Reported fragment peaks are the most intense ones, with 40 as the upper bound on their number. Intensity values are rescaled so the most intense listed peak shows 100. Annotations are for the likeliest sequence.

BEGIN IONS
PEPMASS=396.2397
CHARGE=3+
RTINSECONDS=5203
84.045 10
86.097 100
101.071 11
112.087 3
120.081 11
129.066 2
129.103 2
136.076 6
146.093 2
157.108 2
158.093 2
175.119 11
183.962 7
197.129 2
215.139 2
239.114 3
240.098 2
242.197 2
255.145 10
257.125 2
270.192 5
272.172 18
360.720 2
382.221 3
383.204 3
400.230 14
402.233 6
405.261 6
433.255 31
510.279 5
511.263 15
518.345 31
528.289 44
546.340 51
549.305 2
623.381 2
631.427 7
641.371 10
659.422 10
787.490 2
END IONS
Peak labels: 175.119 y(1), 272.172 y(2), 400.230 y(3), 528.289 y(4), 641.371 y(5), 270.192 b(2), 433.255 b(3), 546.340 b(4), 659.422 b(5), 157.108 y(1)-H2O, 158.093 y(1)-NH3, 255.145 y(2)-NH3, 382.221 y(3)-H2O, 383.204 y(3)-NH3, 510.279 y(4)-H2O, 511.263 y(4)-NH3, 242.197 a(2), 405.261 a(3), 518.345 a(4), 631.427 a(5), 257.125 int(QQ), 84.045 immonium Q-NH3, 86.097 immonium L/I, 101.071 immonium Q, 112.087 immonium R-NH3, 136.076 immonium Y
Proposed peptide: RIYIIQQPR (firm)
PTMs: none; Calculated monoisotopic mass: 1185.6982 Da; From protein: Death-associated protein-like 1 (DAPL1, A0PJW8); Residues: 97-105; Neutral mass: 1185.697 Da

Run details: Sampled organism(s): Homo sapiens. The sample: material: high-grade serous ovarian tumour tissue; clinical group: high-grade serous ovarian cancer. The peptides result from digestion with trypsin. Frag. method: HCD.